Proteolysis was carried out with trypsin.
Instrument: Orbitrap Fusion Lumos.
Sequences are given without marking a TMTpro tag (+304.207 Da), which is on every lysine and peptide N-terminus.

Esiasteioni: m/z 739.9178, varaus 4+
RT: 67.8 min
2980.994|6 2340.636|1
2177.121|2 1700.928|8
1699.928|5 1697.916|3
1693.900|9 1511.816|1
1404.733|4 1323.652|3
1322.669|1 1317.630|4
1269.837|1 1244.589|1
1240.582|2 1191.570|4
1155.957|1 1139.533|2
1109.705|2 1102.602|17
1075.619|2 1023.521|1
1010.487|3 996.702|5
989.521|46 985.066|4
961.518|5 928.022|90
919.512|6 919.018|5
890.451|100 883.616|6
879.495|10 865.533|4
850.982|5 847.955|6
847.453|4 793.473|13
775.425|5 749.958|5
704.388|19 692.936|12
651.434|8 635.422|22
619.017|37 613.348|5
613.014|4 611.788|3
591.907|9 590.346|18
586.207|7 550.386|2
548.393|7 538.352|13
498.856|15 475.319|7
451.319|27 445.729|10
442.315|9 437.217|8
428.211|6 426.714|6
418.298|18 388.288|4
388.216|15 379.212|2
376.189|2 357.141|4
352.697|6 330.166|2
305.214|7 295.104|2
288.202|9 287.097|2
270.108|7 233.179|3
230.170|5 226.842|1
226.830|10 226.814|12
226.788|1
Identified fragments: {"PGD internal": 270.108, "GDN internal": 287.097, "cleaved tag": 305.214, "PGDS internal": 357.141, "b(1)": 418.298, "y(2)(2+)": 442.315, "y(1)": 451.319, "b(2)": 475.319, "y(3)(2+)": 498.856, "y(4)(2+)": 548.393, "PGDSND internal": 586.207, "b(3)": 590.346, "y(5)(2+)": 591.907, "y(12)(3+)": 619.017, "y(6)(2+)": 635.422, "y(7)(2+)": 692.936, "b(4)": 704.388, "y(8)(2+)": 749.958, "b(5)": 775.425, "y(9)(2+)": 793.473, "y(10)(2+)": 850.982, "y(11)(2+)": 879.495, "y(2)": 883.616, "b(6)": 890.451, "y(12)-18(2+)": 919.018, "y(12)-17(2+)": 919.512, "y(12)(2+)": 928.022, "b(7)": 989.521, "y(3)": 996.702, "b(8)": 1102.602, "y(6)": 1269.837}
Candidate sequences:
- LGDNADVIPGDSNDSSVLKK | 99%
Molecular formula: C109[13C]21H217N27[15N]6O43
Explained intensity: 70%
Backbone bonds with an ion: 19 of 19
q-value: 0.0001
Stretches of unproven order: none
Probable second peptide in the scan: GQM[Oxidation]NTSAETIDVLSK, 3+, precursor 740.07. Ions: y(2) 538.352, y(3) 651.434, y(5) 865.533, b(7) 1010.487, b(8) 1139.533, b(9) 1240.582